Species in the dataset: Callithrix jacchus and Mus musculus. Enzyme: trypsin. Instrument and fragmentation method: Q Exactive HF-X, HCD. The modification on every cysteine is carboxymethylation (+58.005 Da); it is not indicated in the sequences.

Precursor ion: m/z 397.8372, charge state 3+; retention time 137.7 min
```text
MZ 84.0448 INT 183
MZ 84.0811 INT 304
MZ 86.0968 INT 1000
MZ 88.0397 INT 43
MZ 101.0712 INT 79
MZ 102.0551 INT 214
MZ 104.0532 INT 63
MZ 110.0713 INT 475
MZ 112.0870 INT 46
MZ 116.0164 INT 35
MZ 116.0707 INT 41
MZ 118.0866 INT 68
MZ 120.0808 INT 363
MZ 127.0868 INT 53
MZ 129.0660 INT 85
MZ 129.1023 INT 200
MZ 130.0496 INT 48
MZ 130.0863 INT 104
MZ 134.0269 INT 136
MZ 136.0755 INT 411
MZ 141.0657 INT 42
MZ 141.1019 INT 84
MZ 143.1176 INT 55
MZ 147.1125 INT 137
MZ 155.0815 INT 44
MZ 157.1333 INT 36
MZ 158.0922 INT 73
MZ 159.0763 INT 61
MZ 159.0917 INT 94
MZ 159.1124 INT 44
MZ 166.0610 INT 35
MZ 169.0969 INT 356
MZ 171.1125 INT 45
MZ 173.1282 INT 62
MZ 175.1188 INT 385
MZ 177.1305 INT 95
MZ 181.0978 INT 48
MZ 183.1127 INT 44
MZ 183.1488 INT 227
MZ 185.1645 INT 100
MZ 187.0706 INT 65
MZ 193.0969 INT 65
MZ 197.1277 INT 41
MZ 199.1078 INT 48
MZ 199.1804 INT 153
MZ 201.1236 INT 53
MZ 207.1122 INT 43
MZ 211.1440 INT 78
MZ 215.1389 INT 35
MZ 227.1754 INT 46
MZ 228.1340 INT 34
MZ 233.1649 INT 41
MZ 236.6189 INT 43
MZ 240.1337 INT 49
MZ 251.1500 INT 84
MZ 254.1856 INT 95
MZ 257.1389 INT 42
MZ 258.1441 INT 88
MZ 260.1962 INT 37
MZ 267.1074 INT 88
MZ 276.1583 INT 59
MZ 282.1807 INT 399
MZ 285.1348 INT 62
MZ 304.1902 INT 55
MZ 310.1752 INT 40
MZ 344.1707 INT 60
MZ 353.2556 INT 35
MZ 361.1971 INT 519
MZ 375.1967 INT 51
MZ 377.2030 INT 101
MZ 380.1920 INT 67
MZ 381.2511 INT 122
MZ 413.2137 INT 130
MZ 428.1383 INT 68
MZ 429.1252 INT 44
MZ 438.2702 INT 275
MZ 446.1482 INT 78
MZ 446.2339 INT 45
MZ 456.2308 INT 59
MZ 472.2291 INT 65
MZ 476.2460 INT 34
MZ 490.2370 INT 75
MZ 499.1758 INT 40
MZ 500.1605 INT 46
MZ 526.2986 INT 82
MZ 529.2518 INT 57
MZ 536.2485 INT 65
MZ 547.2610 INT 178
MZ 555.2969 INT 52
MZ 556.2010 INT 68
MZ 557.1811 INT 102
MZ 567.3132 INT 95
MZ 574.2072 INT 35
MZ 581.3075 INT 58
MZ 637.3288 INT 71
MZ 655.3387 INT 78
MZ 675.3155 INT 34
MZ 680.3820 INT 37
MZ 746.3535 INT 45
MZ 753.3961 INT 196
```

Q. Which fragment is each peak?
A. {"84.04": "Imm-E-H2O", "102.06": "Imm-E", "110.07": "Imm-H", "112.09": "Imm-R-NH3", "120.08": "Imm-F", "134.03": "a1", "158.09": "y1-NH3", "159.09": "Imm-W", "175.12": "y1", "236.62": "y3-H2O++", "344.17": "y2-NH3", "361.20": "y2", "428.14": "b3-H2O", "446.15": "b3", "472.23": "y3-H2O", "490.24": "y3", "499.18": "b4-H2O", "529.25": "y4-H2O", "547.26": "y4", "556.20": "b5-H2O", "574.21": "b5", "675.32": "y6", "746.35": "y7"}

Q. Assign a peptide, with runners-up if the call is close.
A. CFHAGAGEWR, confident, 99%

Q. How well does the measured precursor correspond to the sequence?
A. Calc. m/z 397.8382, error -2.5 ppm.

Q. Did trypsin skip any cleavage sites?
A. No missed cleavages.

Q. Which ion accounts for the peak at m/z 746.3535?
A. Ion: y7. m/z: 746.3535. Corresponds to the last 7 residues (AGAGEWR), charge 1+.